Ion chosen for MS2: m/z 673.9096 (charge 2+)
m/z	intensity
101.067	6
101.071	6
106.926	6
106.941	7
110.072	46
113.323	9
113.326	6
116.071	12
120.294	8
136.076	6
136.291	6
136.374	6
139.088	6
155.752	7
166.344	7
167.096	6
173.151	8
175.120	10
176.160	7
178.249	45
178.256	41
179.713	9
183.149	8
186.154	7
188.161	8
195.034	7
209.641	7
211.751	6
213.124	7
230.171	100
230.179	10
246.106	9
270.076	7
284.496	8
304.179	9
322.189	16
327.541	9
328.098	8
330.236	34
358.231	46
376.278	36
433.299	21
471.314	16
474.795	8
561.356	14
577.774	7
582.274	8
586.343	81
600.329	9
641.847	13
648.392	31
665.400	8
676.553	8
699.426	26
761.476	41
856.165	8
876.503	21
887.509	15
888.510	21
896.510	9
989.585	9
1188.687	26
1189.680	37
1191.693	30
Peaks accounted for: 230.17 tag ion, 586.34 b3, 358.23 b1, 761.48 y5, 376.28 y1, 330.24 a1, 648.39 y4, 699.43 b4, 433.30 y2, 876.50 y6, 471.31 b2, 561.36 y3, 989.59 y7, 896.51 b6-H2O, 665.40 precursor-NH3 2+, 101.07 immonium Q
First choice: (tmt)-QLDISQGK(tmt)
Confidence: near certain
Formula: C53[13C]8H105N13[15N]2O18
Calculated monoisotopic mass: 1345.7971 Da
Error: +5.6 ppm
Intensity explained: 46%
Backbone bonds with an ion: 7 of 7
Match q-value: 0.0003
From protein: UPF0342 protein DSY2926 (DSY2926, Q24TC7)
Organism: Desulfitobacterium hafniense
Measured neutral mass: 1345.805 Da
Stretches of unproven order: none

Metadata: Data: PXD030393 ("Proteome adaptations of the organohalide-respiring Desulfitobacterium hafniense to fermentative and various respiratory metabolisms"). organism=Desulfitobacterium hafniense DCB-2. Sample conditions: strain: DCB-2; material: cells; extract: OFF-Gel peptide fraction; fraction: 04. The digesting enzyme was trypsin. Acquisition details: instrument Orbitrap Fusion Lumos, fragmentation HCD.